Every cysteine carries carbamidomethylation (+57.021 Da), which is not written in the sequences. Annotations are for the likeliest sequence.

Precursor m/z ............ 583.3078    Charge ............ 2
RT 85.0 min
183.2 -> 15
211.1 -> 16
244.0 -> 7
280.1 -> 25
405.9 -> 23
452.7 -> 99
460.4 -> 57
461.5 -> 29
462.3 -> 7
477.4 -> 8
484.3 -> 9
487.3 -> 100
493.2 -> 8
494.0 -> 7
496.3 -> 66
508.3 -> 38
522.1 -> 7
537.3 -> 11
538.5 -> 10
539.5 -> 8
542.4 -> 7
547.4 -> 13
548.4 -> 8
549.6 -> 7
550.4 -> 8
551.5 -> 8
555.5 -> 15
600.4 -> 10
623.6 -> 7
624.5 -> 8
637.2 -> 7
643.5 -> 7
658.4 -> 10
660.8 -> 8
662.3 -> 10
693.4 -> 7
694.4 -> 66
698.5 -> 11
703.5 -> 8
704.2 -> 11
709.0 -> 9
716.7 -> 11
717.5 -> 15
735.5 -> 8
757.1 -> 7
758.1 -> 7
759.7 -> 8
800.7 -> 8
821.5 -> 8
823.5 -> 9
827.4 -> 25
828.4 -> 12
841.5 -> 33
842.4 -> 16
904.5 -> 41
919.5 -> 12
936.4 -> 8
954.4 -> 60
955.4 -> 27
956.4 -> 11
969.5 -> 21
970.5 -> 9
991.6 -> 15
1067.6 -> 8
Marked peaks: b3-H2O = 244.0, y7^2+ = 452.7, y8-H2O^2+ = 487.3, y8^2+ = 496.3, y4 = 508.3, b6 = 658.4, y5 = 694.4, b7 = 821.5, y7 = 904.5, y8 = 991.6
Suggested sequence: SSSPLWYAVR, 99%
Modified residues: none; Monoisotopic mass: 1164.5928 Da; Precursor mass error: +7.1 ppm; Intensity explained: 38%; Bonds covered: 5 of 9; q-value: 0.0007; Measured neutral mass: 1164.601 Da; Residues the ladder does not order: P4-L5, A8-R10

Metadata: Sample source (organism): Arabidopsis thaliana. Sample details: strain: Col-0; material: whole seedlings; genotype: overexpression of GFP-ΔMRF7 (lacking DUF593); treatment: GFP-Trap pull-down; time: 2 weeks; medium: half-strength MS agar; extract: GFP-Trap co-immunoprecipitate, in-gel trypsin digest. The protease here was trypsin. Fragmentation: CID; instrument: LTQ Orbitrap Velos. Fragment tolerance: 0.5 m/z.